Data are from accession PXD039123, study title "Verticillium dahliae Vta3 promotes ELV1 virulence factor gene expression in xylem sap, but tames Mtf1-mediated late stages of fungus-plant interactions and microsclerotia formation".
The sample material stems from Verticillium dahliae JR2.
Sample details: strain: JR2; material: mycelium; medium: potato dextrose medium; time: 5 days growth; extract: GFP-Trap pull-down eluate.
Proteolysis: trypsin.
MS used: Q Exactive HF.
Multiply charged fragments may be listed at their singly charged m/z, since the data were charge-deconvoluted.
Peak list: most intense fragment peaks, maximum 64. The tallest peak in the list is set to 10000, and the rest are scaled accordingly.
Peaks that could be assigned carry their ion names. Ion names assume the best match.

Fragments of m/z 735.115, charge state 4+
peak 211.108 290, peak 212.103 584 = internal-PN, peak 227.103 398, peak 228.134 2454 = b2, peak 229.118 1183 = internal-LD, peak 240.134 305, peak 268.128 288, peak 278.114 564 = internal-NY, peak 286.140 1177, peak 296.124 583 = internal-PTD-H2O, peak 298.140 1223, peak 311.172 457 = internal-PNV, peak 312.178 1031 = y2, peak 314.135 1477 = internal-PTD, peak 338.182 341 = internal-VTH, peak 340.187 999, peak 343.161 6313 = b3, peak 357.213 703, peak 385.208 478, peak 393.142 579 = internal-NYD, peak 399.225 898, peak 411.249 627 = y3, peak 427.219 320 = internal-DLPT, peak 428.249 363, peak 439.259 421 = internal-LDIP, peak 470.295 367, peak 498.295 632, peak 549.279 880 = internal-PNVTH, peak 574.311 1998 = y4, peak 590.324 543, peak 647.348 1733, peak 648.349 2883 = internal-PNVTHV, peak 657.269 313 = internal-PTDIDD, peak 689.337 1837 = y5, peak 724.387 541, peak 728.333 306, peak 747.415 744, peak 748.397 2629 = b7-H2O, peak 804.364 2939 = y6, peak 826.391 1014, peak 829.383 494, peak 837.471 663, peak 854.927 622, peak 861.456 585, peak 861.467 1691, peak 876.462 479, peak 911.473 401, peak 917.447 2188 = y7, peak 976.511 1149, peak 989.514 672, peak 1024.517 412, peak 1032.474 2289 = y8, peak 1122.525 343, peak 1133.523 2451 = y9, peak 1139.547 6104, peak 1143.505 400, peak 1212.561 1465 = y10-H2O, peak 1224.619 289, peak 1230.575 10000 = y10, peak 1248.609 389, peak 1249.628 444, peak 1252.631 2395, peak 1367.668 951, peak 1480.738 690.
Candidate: (+57.02)-GLDIPNVTHVVNYDLPTDIDDYVHR, speculative, 30%
Precursor neutral mass: 2936.431 Da